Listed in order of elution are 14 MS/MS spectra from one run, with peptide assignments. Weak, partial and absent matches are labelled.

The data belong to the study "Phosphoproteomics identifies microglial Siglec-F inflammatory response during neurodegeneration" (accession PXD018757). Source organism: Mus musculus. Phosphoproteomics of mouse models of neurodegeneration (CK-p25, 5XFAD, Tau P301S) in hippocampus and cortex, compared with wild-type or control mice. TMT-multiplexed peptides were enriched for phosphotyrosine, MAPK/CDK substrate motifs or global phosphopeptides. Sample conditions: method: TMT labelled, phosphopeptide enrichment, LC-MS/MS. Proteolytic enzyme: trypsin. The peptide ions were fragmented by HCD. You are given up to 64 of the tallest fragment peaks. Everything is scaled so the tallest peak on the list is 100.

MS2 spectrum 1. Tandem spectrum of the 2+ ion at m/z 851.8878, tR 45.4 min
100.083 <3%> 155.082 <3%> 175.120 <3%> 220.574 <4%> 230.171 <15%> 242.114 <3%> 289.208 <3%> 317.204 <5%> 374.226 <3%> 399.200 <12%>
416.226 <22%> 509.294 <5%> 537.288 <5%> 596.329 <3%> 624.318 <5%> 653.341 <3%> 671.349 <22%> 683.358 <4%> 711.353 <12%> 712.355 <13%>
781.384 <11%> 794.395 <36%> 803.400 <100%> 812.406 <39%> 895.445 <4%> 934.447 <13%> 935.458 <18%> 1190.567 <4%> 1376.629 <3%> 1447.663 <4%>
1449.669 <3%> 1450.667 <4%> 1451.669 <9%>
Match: (+229.16)-SGYSSPGS(+79.97)PGTPGSR - 0.95
Mass error: +2.8 ppm
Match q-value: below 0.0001
Neutral mass: 1701.761 Da
Identified fragments:
175.120	y1
230.171	tag ion
242.114	internal-SPG
289.208	a1
317.204	b1
374.226	b2
399.200	y4-NH3
416.226	y4
509.294	a3
537.288	b3
596.329	a4
624.318	b4
653.341	y7-H2O
671.349	y7
683.358	a5
711.353	b5
934.447	b8-H3PO4

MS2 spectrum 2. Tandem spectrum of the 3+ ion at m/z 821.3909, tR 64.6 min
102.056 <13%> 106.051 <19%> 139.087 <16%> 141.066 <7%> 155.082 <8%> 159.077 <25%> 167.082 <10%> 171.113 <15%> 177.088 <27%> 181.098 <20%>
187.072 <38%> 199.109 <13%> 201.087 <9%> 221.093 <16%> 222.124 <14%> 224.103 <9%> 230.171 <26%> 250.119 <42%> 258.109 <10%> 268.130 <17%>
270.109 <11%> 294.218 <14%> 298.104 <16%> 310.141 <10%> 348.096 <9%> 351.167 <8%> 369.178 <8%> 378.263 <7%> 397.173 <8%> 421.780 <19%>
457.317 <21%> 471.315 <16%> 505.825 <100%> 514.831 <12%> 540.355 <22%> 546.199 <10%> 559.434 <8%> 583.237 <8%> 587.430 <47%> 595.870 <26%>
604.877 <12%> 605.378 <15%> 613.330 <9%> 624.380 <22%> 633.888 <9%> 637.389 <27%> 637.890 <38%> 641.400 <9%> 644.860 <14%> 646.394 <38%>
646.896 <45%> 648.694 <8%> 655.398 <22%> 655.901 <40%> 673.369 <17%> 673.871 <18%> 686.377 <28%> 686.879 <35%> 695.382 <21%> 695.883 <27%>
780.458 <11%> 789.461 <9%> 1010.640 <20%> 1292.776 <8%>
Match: (+229.16)-K(+229.16)PASVS(+79.97)PTTPTS(+79.97)PTEGEAS - 0.45; or (+229.16)-K(+229.16)PASVS(+79.97)PTT(+79.97)PTSPTEGEAS - 0.25; or (+229.16)-K(+229.16)PASVS(+79.97)PTTPTSPT(+79.97)EGEAS - 0.15; or (+229.16)-K(+229.16)PASVS(+79.97)PTTPT(+79.97)SPTEGEAS - 0.05
Neutral mass: 2461.151 Da
Identified fragments, taking the likeliest candidate:
102.056	immonium E
106.051	y1
159.077	y2-H2O
177.088	y2
230.171	tag ion
258.109	internal-GEA
294.218	b1^2
378.263	b3^2
421.780	b4^2
471.315	b5^2
505.825	b6-H3PO4^2
559.434	a1
587.430	b1
604.877	b8-H3PO4^2
605.378	b8-H3PO4^2 iso1
644.860	b8-H2O^2
655.398	b9-H3PO4^2
695.382	b9-H2O^2
695.883	b9-H2O^2 iso1
1010.640	b6-H3PO4

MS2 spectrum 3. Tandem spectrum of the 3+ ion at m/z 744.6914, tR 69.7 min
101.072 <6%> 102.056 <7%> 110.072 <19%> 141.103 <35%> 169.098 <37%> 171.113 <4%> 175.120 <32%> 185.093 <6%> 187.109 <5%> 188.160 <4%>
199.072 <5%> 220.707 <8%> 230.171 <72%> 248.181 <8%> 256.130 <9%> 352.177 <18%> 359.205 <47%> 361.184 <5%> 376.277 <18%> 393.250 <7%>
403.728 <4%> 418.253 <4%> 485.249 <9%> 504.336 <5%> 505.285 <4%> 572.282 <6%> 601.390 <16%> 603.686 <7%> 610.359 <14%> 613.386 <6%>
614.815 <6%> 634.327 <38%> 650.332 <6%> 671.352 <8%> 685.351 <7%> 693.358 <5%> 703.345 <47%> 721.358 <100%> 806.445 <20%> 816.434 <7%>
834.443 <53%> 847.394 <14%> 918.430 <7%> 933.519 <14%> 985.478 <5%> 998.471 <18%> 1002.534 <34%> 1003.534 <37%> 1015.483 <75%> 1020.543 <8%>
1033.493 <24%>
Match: (+229.16)-TSSESIVSVPASSTSGS(+79.97)PSR - 0.98
Mass error: +0.1 ppm
Neutral mass: 2231.052 Da
Identified fragments:
102.056	immonium E
141.103	internal-PA-CO
169.098	internal-PA
175.120	y1
185.093	internal-PS
187.109	internal-VS
230.171	tag ion
256.130	internal-PAS
359.205	y3
418.253	b2
485.249	y5-H3PO4
505.285	b3
572.282	y6-H3PO4
634.327	b4
703.345	b5-H2O
721.358	b5
806.445	a6
816.434	b6-H2O
834.443	b6
847.394	y9-H3PO4
918.430	y10-H3PO4
933.519	b7
1002.534	b8-H2O
1003.534	b8-H2O iso1
1015.483	y11-H3PO4
1020.543	b8

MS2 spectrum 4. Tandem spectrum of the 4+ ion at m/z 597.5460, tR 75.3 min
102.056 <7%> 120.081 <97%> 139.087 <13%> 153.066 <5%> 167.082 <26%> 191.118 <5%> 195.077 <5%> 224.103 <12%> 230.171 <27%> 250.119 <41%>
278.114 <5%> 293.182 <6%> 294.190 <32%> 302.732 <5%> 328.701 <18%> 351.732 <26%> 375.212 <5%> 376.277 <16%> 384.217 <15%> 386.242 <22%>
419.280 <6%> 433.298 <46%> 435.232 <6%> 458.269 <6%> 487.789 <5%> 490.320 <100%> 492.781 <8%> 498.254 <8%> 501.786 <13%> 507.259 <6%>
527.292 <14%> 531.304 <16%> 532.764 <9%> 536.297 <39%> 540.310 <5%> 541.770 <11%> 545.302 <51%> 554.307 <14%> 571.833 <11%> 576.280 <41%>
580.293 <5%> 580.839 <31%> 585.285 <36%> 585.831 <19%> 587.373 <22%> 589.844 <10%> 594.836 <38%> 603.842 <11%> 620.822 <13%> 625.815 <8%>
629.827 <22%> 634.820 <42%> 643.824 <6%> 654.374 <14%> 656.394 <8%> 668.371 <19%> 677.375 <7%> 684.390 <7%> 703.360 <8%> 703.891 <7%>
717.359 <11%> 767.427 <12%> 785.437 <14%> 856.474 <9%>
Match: (+229.16)-K(+229.16)DS(+79.97)GSSSVFAES(+79.97)PGGK(+229.16) - 0.95
Mass error: +5.1 ppm
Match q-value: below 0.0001
Neutral mass: 2386.155 Da
Identified fragments:
102.056	immonium E
120.081	immonium F
230.171	tag ion
294.190	y4^2
328.701	y5-H3PO4^2
351.732	b2^2
376.277	y1
386.242	b3-H3PO4^2
433.298	y2
435.232	b3^2
458.269	b5-H3PO4^2
490.320	y3
498.254	b5-H2O^2
501.786	b6-H3PO4^2
507.259	b5^2
541.770	b6-H2O^2
545.302	b7-H3PO4^2
585.285	b7-H2O^2
587.373	y4
594.836	b8-H3PO4^2
634.820	b8-H2O^2
643.824	b8^2
656.394	y5-H3PO4
668.371	b9-H3PO4^2
703.891	b10-H3PO4^2
717.359	b9^2
785.437	y6-H3PO4
856.474	y7-H3PO4

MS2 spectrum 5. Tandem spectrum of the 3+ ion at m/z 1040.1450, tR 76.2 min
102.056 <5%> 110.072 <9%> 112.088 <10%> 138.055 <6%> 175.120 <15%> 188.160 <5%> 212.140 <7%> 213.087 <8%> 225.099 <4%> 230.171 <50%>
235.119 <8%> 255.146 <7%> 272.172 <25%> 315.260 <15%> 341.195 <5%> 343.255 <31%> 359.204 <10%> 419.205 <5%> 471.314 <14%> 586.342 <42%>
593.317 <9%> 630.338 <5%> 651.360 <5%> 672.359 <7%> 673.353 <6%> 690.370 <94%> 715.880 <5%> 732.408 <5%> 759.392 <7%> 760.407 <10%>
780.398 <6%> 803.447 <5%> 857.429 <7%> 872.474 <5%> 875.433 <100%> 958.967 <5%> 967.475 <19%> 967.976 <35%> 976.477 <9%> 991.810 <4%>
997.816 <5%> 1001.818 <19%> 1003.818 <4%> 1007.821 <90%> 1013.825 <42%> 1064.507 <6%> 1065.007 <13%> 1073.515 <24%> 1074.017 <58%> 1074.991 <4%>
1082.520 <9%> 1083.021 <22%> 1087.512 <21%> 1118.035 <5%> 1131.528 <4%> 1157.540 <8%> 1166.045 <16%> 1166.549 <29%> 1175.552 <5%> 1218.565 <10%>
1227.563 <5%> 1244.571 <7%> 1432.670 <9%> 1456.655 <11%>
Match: (+229.16)-LQDSSDPDTGSEEEVSSRLS(+79.97)PPHSPR - 0.99
Mass error: +1.3 ppm
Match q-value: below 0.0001
Neutral mass: 3117.413 Da
Identified fragments:
102.056	immonium E
110.072	immonium H
112.088	immonium R-NH3
175.120	y1
213.087	internal-DP
225.099	internal-HS
230.171	tag ion
235.119	internal-PH
255.146	y2-NH3
272.172	y2
315.260	a1
341.195	y3-H2O
343.255	b1
359.204	y3
419.205	internal-PPHS
471.314	b2
586.342	b3
593.317	y5
651.360	y12-H3PO4^2
672.359	y6-H2O
690.370	y6
715.880	y13-H3PO4^2
732.408	a5
759.392	y7-H3PO4
760.407	b5
780.398	y14-H3PO4^2
857.429	b6-H2O
872.474	y8-H3PO4
875.433	b6
967.475	y18-H3PO4^2
967.976	y18-H3PO4^2 iso1
1073.515	y20-H3PO4^2
1074.017	y20-H3PO4^2 iso1
1074.991	b18^2
1087.512	b8
1131.528	b19^2
1166.045	b20-H3PO4^2
1166.549	b20-H3PO4^2 iso1
1227.563	b10-H2O

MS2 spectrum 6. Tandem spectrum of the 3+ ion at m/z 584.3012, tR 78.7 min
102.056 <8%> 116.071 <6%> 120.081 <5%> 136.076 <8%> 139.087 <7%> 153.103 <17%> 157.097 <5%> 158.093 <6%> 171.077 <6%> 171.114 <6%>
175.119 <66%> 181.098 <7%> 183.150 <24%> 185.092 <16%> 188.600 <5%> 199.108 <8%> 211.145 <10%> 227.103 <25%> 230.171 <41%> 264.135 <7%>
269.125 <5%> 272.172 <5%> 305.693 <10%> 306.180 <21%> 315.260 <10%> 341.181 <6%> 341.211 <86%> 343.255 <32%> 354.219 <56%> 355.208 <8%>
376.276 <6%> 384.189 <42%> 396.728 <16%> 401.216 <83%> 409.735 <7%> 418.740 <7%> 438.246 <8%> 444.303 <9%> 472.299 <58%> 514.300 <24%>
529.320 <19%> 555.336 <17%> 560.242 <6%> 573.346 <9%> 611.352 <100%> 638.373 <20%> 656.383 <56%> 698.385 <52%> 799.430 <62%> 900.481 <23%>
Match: (+229.16)-LETT(+79.97)PTTSPLPER - 0.95
Mass error: +3.7 ppm
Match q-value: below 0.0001
Neutral mass: 1749.882 Da
Identified fragments:
102.056	immonium E
157.097	internal-SP-CO
158.093	y1-NH3
171.114	internal-PT-CO
175.119	y1
181.098	internal-PT-H2O
183.150	internal-PL-CO
185.092	internal-SP
199.108	internal-PT
211.145	internal-PL
227.103	internal-PE
230.171	tag ion
306.180	y5^2
315.260	a1
341.181	y6-NH3^2
343.255	b1
384.189	y3-NH3
401.216	y3
444.303	a2
472.299	b2
514.300	y4
555.336	b3-H2O
573.346	b3
611.352	y5
656.383	b4-H3PO4
698.385	y6
799.430	y7
900.481	y8

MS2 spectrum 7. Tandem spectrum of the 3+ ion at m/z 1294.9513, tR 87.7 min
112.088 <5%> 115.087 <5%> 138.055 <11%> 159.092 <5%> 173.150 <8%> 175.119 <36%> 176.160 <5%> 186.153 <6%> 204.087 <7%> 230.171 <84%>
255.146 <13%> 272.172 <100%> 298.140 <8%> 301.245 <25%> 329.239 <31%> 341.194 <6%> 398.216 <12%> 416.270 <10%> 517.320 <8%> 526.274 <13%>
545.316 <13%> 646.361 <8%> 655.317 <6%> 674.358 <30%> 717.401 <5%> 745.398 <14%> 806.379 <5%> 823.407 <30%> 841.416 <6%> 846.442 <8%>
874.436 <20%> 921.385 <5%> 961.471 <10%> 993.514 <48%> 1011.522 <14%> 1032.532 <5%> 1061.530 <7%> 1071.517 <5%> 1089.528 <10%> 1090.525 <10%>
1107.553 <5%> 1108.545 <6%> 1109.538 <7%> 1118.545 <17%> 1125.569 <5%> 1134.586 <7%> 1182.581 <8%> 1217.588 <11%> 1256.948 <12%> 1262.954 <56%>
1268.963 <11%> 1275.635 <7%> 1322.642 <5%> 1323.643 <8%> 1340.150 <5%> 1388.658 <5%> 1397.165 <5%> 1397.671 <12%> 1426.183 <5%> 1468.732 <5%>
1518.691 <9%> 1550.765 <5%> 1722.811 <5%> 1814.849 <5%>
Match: (+229.16)-VSEEAESQQWDTSK(+229.16)GDQVSQNGLPAEQGS(+79.97)PR - 0.99
Mass error: +5.4 ppm
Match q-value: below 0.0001
Neutral mass: 3881.832 Da
Identified fragments:
112.088	immonium R-NH3
159.092	immonium W
175.119	y1
230.171	tag ion
255.146	y2-NH3
272.172	y2
298.140	internal-PAE
301.245	a1
329.239	b1
341.194	y3-H3PO4
398.216	y4-H3PO4
416.270	b2
517.320	a3
526.274	y5-H3PO4
545.316	b3
646.361	a4
655.317	y6-H3PO4
674.358	b4
717.401	a5
745.398	b5
823.407	y8-H3PO4
846.442	a6
874.436	b6
921.385	y8
961.471	b7
993.514	y10-H3PO4
1032.532	b14^2
1061.530	a8
1071.517	b8-H2O
1089.528	b8
1090.525	b8 iso1
1107.553	y11-H3PO4
1109.538	b16-H2O^2
1118.545	b16^2
1182.581	b17^2
1217.588	b9
1275.635	b19^2
1322.642	y13-H3PO4
1388.658	y23-H2O^2
1397.671	y23^2
1518.691	b11
1722.811	b28^2

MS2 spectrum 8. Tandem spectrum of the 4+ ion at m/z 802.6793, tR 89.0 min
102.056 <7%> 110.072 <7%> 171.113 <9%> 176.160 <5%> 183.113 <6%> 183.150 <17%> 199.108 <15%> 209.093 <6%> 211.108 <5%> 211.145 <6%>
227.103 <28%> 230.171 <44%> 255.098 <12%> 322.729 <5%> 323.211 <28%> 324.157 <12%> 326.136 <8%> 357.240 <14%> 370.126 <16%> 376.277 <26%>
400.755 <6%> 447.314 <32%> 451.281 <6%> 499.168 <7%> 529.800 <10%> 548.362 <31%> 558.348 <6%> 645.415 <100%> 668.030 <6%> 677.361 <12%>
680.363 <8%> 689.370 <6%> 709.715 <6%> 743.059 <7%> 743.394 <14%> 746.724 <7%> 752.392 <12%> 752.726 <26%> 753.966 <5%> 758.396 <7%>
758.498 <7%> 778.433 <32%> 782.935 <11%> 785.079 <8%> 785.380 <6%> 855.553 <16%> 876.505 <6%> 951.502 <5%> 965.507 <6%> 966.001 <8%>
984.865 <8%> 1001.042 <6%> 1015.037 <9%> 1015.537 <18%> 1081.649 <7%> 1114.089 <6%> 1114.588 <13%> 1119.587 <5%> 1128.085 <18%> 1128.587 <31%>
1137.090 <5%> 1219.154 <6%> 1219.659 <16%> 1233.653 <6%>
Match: (+229.16)-K(+229.16)GS(+79.97)SEESVDEDRGLVPEPLPTAK(+229.16) - 0.85; or (+229.16)-K(+229.16)GSS(+79.97)EESVDEDRGLVPEPLPTAK(+229.16) - 0.15
Mass error: +6.2 ppm
Neutral mass: 3206.688 Da
Identified fragments, taking the likeliest candidate:
102.056	immonium E
230.171	tag ion
322.729	b2^2
323.211	y4^2
324.157	internal-PEP
357.240	b3-H3PO4^2
376.277	y1
400.755	b4-H3PO4^2
447.314	y2
529.800	b6-H3PO4^2
548.362	y3
645.415	y4
680.363	b9-H3PO4^2
753.966	y12^2
758.498	y5
855.553	y6
965.507	b14-H3PO4^2
966.001	b14-H3PO4^2 iso1
1015.037	b15-H3PO4^2
1015.537	b15-H3PO4^2 iso1
1081.649	y8
1128.085	b17-H3PO4^2
1128.587	b17-H3PO4^2 iso1

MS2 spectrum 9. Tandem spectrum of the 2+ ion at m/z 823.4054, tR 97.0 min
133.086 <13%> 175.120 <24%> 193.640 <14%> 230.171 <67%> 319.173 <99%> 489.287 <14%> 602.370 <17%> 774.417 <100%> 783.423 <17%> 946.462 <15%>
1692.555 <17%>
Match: (+229.16)-TASLTS(+79.97)AASIDGSR - 0.35; or (+229.16)-TASLTSAAS(+79.97)IDGSR - 0.30; or (+229.16)-TASLT(+79.97)SAASIDGSR - 0.20
Neutral mass: 1644.796 Da
Identified fragments, taking the likeliest candidate:
175.120	y1
230.171	tag ion
319.173	y3
489.287	b3
602.370	b4
774.417	p-H3PO4^2
946.462	y10-H3PO4

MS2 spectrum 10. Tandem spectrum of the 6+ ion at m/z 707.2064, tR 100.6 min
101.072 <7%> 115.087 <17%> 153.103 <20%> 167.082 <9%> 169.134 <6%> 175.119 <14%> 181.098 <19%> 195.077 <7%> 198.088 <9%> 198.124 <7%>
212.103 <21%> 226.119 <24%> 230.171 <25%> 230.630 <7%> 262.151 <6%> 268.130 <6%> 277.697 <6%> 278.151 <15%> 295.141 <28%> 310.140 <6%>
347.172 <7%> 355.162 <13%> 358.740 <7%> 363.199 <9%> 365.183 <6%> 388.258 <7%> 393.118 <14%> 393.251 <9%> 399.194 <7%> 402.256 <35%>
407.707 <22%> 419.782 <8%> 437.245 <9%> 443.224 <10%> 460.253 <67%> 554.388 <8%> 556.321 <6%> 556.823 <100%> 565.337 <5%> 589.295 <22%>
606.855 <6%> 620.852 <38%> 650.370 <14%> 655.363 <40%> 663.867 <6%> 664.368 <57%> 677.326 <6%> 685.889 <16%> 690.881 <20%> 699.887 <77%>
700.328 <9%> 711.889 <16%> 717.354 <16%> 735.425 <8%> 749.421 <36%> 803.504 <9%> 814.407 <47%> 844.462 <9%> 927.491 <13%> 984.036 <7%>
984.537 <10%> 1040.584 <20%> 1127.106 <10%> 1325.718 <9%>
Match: (+229.16)-EK(+229.16)SPPDQSAVPNT(+79.97)PPSTPVK(+229.16)LEEDLPQEPTSR - 0.45; or (+229.16)-EK(+229.16)SPPDQSAVPNTPPST(+79.97)PVK(+229.16)LEEDLPQEPTSR - 0.35; or (+229.16)-EK(+229.16)SPPDQSAVPNTPPS(+79.97)TPVK(+229.16)LEEDLPQEPTSR - 0.15
Neutral mass: 4237.195 Da
Identified fragments, taking the likeliest candidate:
101.072	immonium Q
175.119	y1
198.124	internal-PQ-CO
212.103	internal-PN
226.119	internal-PQ
230.171	tag ion
230.630	y4^2
262.151	y2
310.140	internal-PPD
355.162	internal-PQE
358.740	b2^2
363.199	y3
393.118	internal-PNT(+79.97)
393.251	b3-H2O^2
399.194	y7-NH3^2
402.256	b3^2
407.707	y7^2
443.224	y4-NH3
460.253	y4
554.388	internal-PVK(+229.16)
556.823	b6^2
589.295	y5
620.852	b7^2
655.363	b8-H2O^2
664.368	b8^2
690.881	p-H3PO4^6
699.887	b9^2
700.328	y6-NH3
717.354	y6
749.421	b10^2
803.504	b3
814.407	y7
927.491	y8
984.036	y15^2
984.537	y15^2 iso1

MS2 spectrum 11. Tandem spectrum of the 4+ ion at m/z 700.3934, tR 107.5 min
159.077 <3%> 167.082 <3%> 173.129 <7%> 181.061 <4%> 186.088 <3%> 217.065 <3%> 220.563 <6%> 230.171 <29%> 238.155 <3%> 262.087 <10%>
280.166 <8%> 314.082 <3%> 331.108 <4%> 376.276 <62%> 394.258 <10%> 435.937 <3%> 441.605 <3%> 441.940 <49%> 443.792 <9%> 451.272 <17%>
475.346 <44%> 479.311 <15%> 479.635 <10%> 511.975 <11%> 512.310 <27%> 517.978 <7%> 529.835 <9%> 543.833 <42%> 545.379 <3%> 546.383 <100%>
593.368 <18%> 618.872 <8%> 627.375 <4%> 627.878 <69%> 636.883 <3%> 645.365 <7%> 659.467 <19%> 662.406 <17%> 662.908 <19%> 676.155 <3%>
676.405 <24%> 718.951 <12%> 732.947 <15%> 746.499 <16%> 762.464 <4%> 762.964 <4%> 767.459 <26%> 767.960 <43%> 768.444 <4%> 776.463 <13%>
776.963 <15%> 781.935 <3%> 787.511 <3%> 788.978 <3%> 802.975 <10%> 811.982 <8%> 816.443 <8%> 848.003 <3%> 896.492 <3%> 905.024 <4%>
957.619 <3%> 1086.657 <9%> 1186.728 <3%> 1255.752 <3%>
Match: (+229.16)-AK(+229.16)EVAEVS(+79.97)PLSAANM(+15.99)SIAVK(+229.16) - 0.99
Mass error: +6.3 ppm
Neutral mass: 2797.544 Da
Identified fragments:
159.077	internal-SA
186.088	internal-AN
230.171	tag ion
262.087	internal-NM(+15.99)
376.276	y1
394.258	b3^2
443.792	b4^2
475.346	y2
479.311	b5^2
543.833	b6^2
546.383	y3
593.368	b7^2
627.878	b8-H3PO4^2
659.467	y4
676.405	b9-H3PO4^2
732.947	b10-H3PO4^2
746.499	y5
776.463	b11-H3PO4^2
776.963	b11-H3PO4^2 iso1
781.935	b10^2
787.511	b3
811.982	b12-H3PO4^2
816.443	b11-H2O^2
896.492	b13^2
957.619	b5
1086.657	b6

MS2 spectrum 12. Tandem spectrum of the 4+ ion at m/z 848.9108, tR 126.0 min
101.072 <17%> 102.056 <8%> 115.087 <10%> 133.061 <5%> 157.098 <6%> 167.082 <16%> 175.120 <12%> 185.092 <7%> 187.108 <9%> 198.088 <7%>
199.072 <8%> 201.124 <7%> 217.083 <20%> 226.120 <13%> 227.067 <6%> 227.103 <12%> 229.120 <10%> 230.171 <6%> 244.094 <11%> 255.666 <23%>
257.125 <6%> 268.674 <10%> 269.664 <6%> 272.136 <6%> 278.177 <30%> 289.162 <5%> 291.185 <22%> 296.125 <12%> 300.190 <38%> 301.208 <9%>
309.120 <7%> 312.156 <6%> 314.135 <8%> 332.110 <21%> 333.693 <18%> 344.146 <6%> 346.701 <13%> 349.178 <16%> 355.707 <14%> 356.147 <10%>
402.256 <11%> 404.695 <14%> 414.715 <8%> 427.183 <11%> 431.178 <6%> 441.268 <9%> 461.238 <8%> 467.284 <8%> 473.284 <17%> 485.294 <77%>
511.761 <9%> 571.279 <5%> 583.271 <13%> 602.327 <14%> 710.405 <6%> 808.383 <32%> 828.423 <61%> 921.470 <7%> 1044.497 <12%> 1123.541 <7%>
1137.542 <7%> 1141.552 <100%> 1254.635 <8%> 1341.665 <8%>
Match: (+229.16)-ATT(+79.97)PQLTDVSEDLDQQSLPSEPEEALNR - 0.95
Mass error: +7.9 ppm
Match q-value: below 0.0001
Neutral mass: 3391.614 Da
Identified fragments:
101.072	immonium Q
102.056	immonium E
157.098	internal-PS-CO
167.082	internal-PS-H2O
175.120	y1
185.092	internal-PS
187.108	internal-VS
199.072	internal-TD-H2O
201.124	internal-SL
217.083	internal-TD
226.120	internal-PQ
227.103	internal-EP
229.120	internal-DL
230.171	tag ion
244.094	internal-DQ
257.125	internal-QQ
272.136	y2-NH3
289.162	y2
296.125	internal-PSE-H2O
301.208	b1
314.135	internal-PSE
332.110	internal-SED
344.146	internal-DLD
356.147	internal-EPE
402.256	b2
414.715	y7^2
427.183	internal-PEEA
431.178	internal-DVSE
473.284	y4
485.294	b3-H3PO4
571.279	y10^2
583.271	b3
602.327	y5
710.405	b5-H3PO4
808.383	b5
828.423	y7
921.470	b6
1044.497	y9
1123.541	y10-H2O
1137.542	b8
1141.552	y10
1254.635	y11
1341.665	y12

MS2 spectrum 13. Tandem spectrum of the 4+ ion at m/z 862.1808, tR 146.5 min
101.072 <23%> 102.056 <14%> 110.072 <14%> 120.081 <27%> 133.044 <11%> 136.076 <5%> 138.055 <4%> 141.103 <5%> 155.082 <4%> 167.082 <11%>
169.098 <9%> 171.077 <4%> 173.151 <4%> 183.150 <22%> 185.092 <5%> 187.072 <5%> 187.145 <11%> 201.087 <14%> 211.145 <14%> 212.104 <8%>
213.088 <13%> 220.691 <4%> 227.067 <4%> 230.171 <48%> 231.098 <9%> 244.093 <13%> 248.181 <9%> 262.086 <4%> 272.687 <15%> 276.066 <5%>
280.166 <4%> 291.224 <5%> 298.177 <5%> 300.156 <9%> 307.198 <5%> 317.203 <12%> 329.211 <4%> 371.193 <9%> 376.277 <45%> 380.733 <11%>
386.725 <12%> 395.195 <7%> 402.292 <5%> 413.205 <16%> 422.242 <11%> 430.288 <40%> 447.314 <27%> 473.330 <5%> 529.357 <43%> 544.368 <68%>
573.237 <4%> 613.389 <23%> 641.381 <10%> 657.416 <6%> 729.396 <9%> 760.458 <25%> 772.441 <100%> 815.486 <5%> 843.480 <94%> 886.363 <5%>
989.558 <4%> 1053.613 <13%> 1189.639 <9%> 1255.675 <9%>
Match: (+229.16)-SLVQDAPLSDC(+57.02)TETIEGLAEQTFS(+79.97)PAK(+229.16) - 0.99
Mass error: +4.7 ppm
Neutral mass: 3444.694 Da
Identified fragments:
101.072	immonium Q
102.056	immonium E
120.081	immonium F
133.044	immonium C(cam)
141.103	internal-AP-CO
169.098	internal-AP
183.150	internal-PL-CO
187.072	internal-DA
201.087	internal-AE
211.145	internal-PL
213.088	internal-TE-H2O
230.171	tag ion
231.098	internal-TE
244.093	internal-QD
262.086	internal-C(+57.02)T
272.687	y3^2
276.066	internal-DC(+57.02)
280.166	internal-PLS-H2O
298.177	internal-PLS
300.156	internal-IEG
307.198	y4-H3PO4^2
317.203	b1
371.193	internal-EGLA
376.277	y1
380.733	y5-H3PO4^2
402.292	a2
413.205	internal-PLSD
430.288	b2
447.314	y2
529.357	b3
544.368	y3
573.237	internal-PLSDC(+57.02)
613.389	y4-H3PO4
657.416	b4
760.458	y5-H3PO4
772.441	b5
815.486	a6
843.480	b6
989.558	y7-H3PO4
1053.613	b8
1189.639	y9-H3PO4
1255.675	b10

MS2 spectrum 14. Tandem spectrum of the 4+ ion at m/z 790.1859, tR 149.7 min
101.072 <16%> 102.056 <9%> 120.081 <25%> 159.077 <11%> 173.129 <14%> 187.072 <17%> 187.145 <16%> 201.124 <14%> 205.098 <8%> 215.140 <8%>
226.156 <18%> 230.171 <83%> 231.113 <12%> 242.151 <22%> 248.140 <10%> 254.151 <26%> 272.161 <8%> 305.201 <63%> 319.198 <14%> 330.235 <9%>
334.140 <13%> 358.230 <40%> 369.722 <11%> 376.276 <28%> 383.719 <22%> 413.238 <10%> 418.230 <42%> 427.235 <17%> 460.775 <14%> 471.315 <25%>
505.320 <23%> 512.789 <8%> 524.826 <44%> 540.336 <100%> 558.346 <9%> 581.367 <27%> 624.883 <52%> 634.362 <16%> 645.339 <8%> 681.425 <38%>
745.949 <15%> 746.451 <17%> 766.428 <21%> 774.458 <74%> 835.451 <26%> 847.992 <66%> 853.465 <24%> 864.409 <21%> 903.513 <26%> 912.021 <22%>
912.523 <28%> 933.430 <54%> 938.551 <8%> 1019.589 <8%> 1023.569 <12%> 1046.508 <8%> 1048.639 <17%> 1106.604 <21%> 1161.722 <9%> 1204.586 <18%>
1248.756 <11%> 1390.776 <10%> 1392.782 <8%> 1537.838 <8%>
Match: (+229.16)-QLS(+79.97)PESLGTLQFGELSLGK(+229.16)EEK(+229.16) - 0.99
Mass error: +6.9 ppm
Neutral mass: 3156.714 Da
Identified fragments:
101.072	immonium Q
102.056	immonium E
120.081	immonium F
159.077	internal-GT
173.129	internal-SL-CO
187.072	internal-GE
187.145	internal-TL-CO
201.124	internal-SL
205.098	internal-FG
215.140	internal-TL
230.171	tag ion
242.151	internal-LQ
254.151	internal-LGT-H2O
272.161	internal-LGT
330.235	a1
334.140	internal-FGE
358.230	b1
376.276	y1
471.315	b2
505.320	y2
524.826	y5^2
540.336	b3-H3PO4
581.367	y6^2
624.883	y7^2
634.362	y3
681.425	y8^2
745.949	y9^2
746.451	y9^2 iso1
766.428	b5-H3PO4
774.458	y10^2
847.992	y11^2
853.465	b6-H3PO4
864.409	b5
903.513	y12-NH3^2
912.021	y12^2
912.523	y12^2 iso1
933.430	b6-H2O
1023.569	b8-H3PO4
1046.508	b7-H2O
1048.639	y5
1161.722	y6
1204.586	b9-H2O
1248.756	y7